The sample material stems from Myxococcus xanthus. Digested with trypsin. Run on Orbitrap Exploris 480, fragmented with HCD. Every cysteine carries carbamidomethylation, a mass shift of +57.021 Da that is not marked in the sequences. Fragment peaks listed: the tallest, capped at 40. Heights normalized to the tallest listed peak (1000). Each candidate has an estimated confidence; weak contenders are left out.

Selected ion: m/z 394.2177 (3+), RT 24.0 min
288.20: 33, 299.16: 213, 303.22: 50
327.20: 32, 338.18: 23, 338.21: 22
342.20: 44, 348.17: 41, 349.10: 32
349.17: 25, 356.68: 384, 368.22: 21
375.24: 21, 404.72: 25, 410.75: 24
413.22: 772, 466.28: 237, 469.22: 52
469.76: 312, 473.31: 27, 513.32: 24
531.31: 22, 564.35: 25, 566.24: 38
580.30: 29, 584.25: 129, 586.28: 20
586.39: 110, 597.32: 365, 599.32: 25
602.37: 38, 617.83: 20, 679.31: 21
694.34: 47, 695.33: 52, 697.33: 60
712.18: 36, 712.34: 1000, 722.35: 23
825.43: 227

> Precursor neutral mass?
Take the m/z, subtract 1.00728, multiply what remains by 3, and you get 1179.631 Da.

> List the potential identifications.
1. ELLLDMYRK	99%

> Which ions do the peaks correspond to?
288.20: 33 ?, 299.16: 213 y4(2+), 303.22: 50 y2
327.20: 32 ?, 338.18: 23 ?, 338.21: 22 b3-H2O
342.20: 44 internal LLD, 348.17: 41 ?, 349.10: 32 ?
349.17: 25 ?, 356.68: 384 y5(2+), 368.22: 21 ?
375.24: 21 ?, 404.72: 25 ?, 410.75: 24 ?
413.22: 772 y6(2+), 466.28: 237 y3, 469.22: 52 ?
469.76: 312 y7(2+), 473.31: 27 ?, 513.32: 24 ?
531.31: 22 ?, 564.35: 25 ?, 566.24: 38 internal DMYR
580.30: 29 ?, 584.25: 129 ?, 586.28: 20 ?
586.39: 110 ?, 597.32: 365 y4, 599.32: 25 ?
602.37: 38 ?, 617.83: 20 ?, 679.31: 21 ?
694.34: 47 y5-H2O, 695.33: 52 ?, 697.33: 60 ?
712.18: 36 ?, 712.34: 1000 y5, 722.35: 23 ?
825.43: 227 y6

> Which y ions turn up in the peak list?
y2, y3, y4, y5, y6 and y7.